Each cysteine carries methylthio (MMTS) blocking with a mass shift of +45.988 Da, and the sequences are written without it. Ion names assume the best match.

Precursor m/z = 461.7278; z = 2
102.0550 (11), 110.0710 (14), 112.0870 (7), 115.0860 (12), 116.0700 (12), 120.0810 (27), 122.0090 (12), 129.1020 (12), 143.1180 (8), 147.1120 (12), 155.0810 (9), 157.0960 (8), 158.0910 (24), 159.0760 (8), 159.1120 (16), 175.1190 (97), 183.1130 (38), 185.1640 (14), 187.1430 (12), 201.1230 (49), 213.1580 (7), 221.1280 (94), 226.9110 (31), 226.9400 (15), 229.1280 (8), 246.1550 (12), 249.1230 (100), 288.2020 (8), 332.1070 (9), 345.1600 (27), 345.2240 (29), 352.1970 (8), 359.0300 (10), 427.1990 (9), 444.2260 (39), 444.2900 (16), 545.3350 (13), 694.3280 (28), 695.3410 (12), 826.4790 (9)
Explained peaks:
  175.1190 y1 +R
  246.1550 y2 +A
  345.2240 y3 +V
  444.2900 y4 +V
  545.3350 y5 +T
  694.3280 y6 +C
  158.0910 y1-NH3
  229.1280 y2-NH3
  102.0550 a1
  201.1230 a2
  112.0870 Imm-R-NH3
Peptide matches: {"EVCTVVAR": "confident, 99%"}
Precursor mass error: -0.2 ppm; Share of listed intensity explained: 33%; Bond coverage: 6 of 7; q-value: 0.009; Order not shown by the fragments: E1-V2

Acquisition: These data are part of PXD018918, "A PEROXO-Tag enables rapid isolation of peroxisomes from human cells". The origin of the sample is Homo sapiens. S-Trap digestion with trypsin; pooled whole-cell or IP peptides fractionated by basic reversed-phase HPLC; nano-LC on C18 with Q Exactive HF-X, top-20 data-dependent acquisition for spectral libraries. The sample: strain: HEK293T; material: whole-cell lysate; extract: none (whole-cell digest); pool: Control-PEROXO and HA-PEROXO cells combined, high pH fractionated. Protease used: trypsin. Tandem mass spectra were obtained on Q Exactive HF-X.